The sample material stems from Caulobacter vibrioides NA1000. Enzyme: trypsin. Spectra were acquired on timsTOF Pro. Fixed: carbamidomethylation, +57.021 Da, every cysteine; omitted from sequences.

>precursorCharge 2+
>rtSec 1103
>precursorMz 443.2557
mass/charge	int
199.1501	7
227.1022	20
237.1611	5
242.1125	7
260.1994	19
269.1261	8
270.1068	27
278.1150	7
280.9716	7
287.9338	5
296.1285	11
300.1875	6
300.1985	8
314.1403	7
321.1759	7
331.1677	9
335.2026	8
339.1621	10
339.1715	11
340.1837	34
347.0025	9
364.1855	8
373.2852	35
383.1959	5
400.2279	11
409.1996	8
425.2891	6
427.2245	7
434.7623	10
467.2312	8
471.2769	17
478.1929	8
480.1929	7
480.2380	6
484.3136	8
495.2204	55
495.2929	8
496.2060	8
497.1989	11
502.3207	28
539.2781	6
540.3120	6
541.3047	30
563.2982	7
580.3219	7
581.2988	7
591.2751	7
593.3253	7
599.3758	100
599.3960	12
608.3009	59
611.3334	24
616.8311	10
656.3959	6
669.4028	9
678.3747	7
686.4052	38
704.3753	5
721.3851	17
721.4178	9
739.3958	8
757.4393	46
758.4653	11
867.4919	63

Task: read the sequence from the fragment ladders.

The precursor sits at m/z 443.2557 with charge 2+, so the neutral mass is 884.497 Da.

y series, C-terminal residue first, counted from water plus a proton (19.018):
y2 260.1994: +241.1816 = tentatively K + L/I, order unknown
y3 373.2852: +113.0858 = L/I
y4 502.3207: +129.0355 = E
y5 599.3758: +97.0551 = P
y6 686.4052: +87.0294 = S
y7 757.4393: +71.0341 = A
From the last y ion to the intact peptide (MH+): 128.06 = Q

The steps fix QASPEL<241.1816>, where a mass stands for residues that they leave open. Any L could be I.

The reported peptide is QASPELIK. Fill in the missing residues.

241.1816: IK, 241.179 by calculation
Whole peptide: calculated 884.497 Da, measured 884.497.

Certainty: confident, 99%
Annotated peaks:
- 260.1994: y2+
- 373.2852: y3+
- 502.3207: y4+
- 599.3758: y5+
- 300.1875: y5++
- 686.4052: y6+
- 757.4393: y7+
- 739.3958: b7+
- 484.3136: y4-H2O+
- 269.1261: b3-H2O+
- 270.1068: b3-NH3+
- 495.2204: b5-H2O+
- 496.2060: b5-NH3+
- 608.3009: b6-H2O+
- 721.3851: b7-H2O+
- 227.1022: int(PE)
- 340.1837: int(PEL)